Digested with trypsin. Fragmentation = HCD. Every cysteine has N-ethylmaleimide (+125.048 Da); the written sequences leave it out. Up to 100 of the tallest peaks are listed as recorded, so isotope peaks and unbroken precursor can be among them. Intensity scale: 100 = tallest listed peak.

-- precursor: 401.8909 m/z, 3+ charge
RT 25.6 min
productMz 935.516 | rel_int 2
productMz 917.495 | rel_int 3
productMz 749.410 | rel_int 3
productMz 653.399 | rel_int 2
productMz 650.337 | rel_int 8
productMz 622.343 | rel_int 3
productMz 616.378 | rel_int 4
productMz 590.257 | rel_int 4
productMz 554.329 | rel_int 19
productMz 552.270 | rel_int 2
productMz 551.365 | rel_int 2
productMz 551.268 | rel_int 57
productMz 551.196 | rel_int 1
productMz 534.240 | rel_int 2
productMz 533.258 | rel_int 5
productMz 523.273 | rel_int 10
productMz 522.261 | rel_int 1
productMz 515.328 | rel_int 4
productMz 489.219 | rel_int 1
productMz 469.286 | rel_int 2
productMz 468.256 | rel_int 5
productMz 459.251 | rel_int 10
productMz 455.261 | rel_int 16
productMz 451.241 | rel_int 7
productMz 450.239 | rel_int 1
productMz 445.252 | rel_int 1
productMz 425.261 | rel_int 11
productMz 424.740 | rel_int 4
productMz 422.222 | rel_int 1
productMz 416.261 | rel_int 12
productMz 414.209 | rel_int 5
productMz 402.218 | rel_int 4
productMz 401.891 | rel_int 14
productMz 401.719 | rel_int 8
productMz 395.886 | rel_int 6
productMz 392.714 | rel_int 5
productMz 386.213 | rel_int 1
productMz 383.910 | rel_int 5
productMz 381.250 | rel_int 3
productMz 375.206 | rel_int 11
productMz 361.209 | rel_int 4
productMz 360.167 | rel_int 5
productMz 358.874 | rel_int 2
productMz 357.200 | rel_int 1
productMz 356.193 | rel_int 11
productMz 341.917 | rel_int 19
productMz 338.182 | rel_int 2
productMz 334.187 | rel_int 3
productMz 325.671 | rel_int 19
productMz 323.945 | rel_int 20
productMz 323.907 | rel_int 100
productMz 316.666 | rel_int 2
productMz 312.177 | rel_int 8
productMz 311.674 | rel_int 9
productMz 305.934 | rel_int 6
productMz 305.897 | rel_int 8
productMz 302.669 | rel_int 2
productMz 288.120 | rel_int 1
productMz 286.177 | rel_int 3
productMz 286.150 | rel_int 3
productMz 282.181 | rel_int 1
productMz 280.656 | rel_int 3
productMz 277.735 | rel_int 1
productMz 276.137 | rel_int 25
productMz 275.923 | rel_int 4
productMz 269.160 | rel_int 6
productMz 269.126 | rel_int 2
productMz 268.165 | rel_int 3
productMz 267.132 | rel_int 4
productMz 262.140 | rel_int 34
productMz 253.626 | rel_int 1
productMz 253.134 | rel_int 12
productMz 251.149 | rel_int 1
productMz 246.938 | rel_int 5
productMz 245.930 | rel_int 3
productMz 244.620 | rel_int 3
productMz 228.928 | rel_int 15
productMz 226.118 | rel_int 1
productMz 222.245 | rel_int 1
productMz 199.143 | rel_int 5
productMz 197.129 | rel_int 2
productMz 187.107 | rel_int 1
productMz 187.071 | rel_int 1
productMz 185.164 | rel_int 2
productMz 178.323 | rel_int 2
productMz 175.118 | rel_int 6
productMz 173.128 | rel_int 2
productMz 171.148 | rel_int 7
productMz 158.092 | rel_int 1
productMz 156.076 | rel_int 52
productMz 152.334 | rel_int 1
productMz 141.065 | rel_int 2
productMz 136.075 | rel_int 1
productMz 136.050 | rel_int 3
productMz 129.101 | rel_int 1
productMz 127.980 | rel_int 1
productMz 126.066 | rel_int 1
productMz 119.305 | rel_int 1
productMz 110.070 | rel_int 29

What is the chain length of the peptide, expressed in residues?
10 residues in total.

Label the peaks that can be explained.
156.076 -> y1 +H; 269.160 -> y2 +L; 356.193 -> y3 +S; 455.261 -> y4 +V; 554.329 -> y5 +V; 653.399 -> y6 +V; 358.874 -> y9^3 +RQH; 286.150 -> b2 +ER; 414.209 -> b3 +Q; 551.268 -> b4 +H; 276.137 -> b4^2; 650.337 -> b5 +V; 325.671 -> b5^2; 749.410 -> b6 +V; 375.206 -> b6^2; 424.740 -> b7^2 +V; 468.256 -> b8^2 +S; 251.149 -> y2-H2O; 338.182 -> y3-H2O; 269.126 -> b2-NH3; 533.258 -> b4-H2O; 534.240 -> b4-NH3; 267.132 -> b4-H2O^2; 316.666 -> b5-H2O^2; 917.495 -> b8-H2O; 459.251 -> b8-H2O^2; 386.213 -> a3; 523.273 -> a4; 622.343 -> a5; 395.886 -> prec-H2O^3; 401.891 -> prec^3; 171.148 -> int VV-CO; 187.107 -> int VS; 199.143 -> int VV; 268.165 -> int VVS-H2O; 286.177 -> int VVS; 422.222 -> int RQH; 110.070 -> immonium H; 357.200 -> y3 13C; 552.270 -> b4 13C

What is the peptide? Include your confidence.
ERQHVVVSLH
Certainty: 99%
Lower-ranked matches: -